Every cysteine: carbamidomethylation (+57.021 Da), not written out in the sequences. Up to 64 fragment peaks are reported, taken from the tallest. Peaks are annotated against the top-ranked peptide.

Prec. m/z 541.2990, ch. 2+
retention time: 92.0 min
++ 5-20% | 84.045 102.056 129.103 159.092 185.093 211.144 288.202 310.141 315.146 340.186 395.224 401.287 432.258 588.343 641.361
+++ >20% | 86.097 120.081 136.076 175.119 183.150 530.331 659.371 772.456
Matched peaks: 84.045 [a1+]; 86.097 [imm(L/I)]; 102.056 [imm(E)]; 175.119 [y1+]; 183.150 [internal-PI-CO]; 185.093 [a2+]; 211.144 [internal-PI]; 288.202 [y2+]; 310.141 [b3+]; 340.186 [internal-PIE]; 401.287 [y3+]; 530.331 [y4+]; 641.361 [y5-H2O+]; 659.371 [y5+]; 772.456 [y6+]
Best candidate: (pyro)-QTPIEEIIR, probability 0.99
Modifications: cyclisation to pyroglutamate on the N-terminus
Formula: C48H80N12O16
Monoisotopic mass: 1080.5815 Da
Mass error: +1.8 ppm
Share of listed intensity explained: 78%
Bond coverage: 6 of 8
Order taken from the database: Q1-P3

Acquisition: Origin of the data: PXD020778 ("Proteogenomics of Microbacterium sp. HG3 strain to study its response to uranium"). Species of origin: Microbacterium sp. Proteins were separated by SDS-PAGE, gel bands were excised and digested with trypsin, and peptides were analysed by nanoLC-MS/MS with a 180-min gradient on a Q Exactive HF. The sample: strain: HG3. Digestion enzyme: trypsin. What were the spectra measured on? Q Exactive HF.